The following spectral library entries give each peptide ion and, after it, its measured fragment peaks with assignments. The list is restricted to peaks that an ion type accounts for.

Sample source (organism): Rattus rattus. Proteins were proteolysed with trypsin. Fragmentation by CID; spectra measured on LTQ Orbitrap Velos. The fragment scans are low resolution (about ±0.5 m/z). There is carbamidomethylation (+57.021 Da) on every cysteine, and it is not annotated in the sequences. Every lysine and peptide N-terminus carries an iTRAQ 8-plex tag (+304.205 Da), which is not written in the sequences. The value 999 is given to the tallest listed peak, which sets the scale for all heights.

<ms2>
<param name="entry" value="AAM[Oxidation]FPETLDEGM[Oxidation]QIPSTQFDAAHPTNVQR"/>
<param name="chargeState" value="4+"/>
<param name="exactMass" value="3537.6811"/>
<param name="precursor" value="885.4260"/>
<mz_array>376.4 594.4 714.5 715.5 741.5 835.3 851.5 891.6 936.3 955.8 967.6 968.6 1068.6 1179.8 1181.7 1182.6 1296.7 1297.6 1425.8 1426.8</mz_array>
<intensity_array>20 25 66 18 104 999 29 26 385 91 38 17 39 34 67 39 42 27 37 21</intensity_array>
<annotation>"b1" "b3" "y6" "y6 iso1" "b4" "y15^2" "y7" "y16^2" "b14^2" "y17^2" "b6" "b6 iso1" "b7" "y21^2" "b8" "b8 iso1" "b9" "b9 iso1" "b10" "b10 iso1"</annotation>
</ms2>
Assignment confidence: firm

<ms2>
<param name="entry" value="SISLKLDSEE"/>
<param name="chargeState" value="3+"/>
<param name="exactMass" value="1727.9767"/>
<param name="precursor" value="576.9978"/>
<mz_array>259.2 277.2 346.2 364.3 392.4 461.3 479.2 487.5 505.4 592.3 613.0 625.9 683.6 687.5 705.5 718.2 727.1 791.7</mz_array>
<intensity_array>117 53 58 122 86 117 224 59 228 388 131 803 999 43 103 103 553 841</intensity_array>
<annotation>"y2-H2O" "y2" "y3-H2O" "y3 or a1" "b1" "y4-H2O" "y4" "b2-H2O" "b2" "y5 or b3" "y8^2" "b6^2" "b7^2" "b4-H2O" "b4" "b8-H2O^2" "b8^2" "b9^2"</annotation>
</ms2>
Assignment confidence: firm

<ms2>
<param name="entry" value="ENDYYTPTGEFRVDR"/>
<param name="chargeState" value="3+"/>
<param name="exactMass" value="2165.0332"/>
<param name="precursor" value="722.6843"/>
<mz_array>346.9 434.3 538.9 548.3 589.6 663.4 664.3 671.0 675.4 743.6 752.7 809.8 826.5 827.5 867.2 962.5 989.5 990.5 996.6 1058.6 1059.6 1060.6 1072.5 1073.5 1090.5 1474.6 1475.7</mz_array>
<intensity_array>128 155 123 82 56 761 166 54 44 85 999 59 241 96 315 67 131 60 624 56 218 89 38 38 83 45 39</intensity_array>
<annotation>"y5^2" "b1" "y9^2" "b2" "y10^2" "b3" "b3 iso1" "y11^2" "y5-NH3" "y12-H2O^2" "y12^2" "y13^2" "b4" "b4 iso1" "y14^2" "y8-NH3" "b5" "b5 iso1" "b14^2" "y9-H2O" "y9-NH3" "y9-NH3 iso1" "b6-H2O" "b6-NH3" "b6" "b10" "b10 iso1"</annotation>
</ms2>
Assignment confidence: firm

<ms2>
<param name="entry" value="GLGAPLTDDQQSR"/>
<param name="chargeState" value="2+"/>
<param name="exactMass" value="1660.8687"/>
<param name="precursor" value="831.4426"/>
<mz_array>362.4 363.2 390.3 447.5 475.4 500.3 518.3 519.3 532.3 533.5 575.4 603.3 604.4 633.4 634.4 748.5 785.6 849.5 914.7 1029.8 1030.7 1041.6 1059.6 1060.6 1113.7 1130.6 1131.8 1144.7 1145.7 1187.7 1188.7 1255.9 1300.9 1301.8</mz_array>
<intensity_array>541 77 47 314 320 137 811 122 745 102 355 813 84 831 225 133 119 89 57 288 183 105 999 729 46 150 88 457 278 541 301 59 92 67</intensity_array>
<annotation>"b1" "b1 iso1" "y3" "a2" "b2" "y4-H2O" "y4" "y4 iso1" "b3" "b3 iso1" "a4" "b4" "b4 iso1" "y5" "y5 iso1" "y6" "a6" "y7" "b7" "b8" "b8 iso1" "y9-H2O" "y9" "y9 iso1" "y10-NH3" "y10" "y10 iso1" "b9" "b9 iso1" "y11" "y11 iso1" "b10-NH3" "y12" "y12 iso1"</annotation>
</ms2>
Assignment confidence: firm